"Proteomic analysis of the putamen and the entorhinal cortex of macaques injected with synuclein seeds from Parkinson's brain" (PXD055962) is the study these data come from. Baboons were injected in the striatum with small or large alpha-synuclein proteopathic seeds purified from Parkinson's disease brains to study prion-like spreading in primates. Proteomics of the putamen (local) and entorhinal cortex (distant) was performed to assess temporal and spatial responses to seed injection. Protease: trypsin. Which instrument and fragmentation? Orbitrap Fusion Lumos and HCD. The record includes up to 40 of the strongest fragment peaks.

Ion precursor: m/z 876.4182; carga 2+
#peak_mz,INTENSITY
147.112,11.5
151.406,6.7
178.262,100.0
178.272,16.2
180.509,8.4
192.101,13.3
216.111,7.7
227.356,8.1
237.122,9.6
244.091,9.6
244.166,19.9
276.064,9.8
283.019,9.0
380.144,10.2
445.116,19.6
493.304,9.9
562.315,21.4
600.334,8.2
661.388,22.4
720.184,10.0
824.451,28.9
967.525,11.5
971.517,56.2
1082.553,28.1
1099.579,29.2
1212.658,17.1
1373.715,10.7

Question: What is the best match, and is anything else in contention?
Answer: YTDC(cam)LQFYVNSTLK
Confidence in the match: 99%

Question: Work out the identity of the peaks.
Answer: 147.11 (y1); 562.32 (y5); 661.39 (y6); 824.45 (y7); 971.52 (y8); 1099.58 (y9); 1212.66 (y10); 380.14 (b3); 1082.55 (y9-NH3); 237.12 (a2); 276.06 (internal DC(cam))

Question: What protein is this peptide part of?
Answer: Reticulon (RTN1, A0A096NVF6, Papio anubis), residues 675 to 688.

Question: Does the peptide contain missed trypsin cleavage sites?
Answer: Missed sites: 0.

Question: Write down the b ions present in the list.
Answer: b3.

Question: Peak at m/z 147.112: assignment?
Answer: The peak at m/z 147.112 is the ion y1, which here means the last residue (K), charge 1+.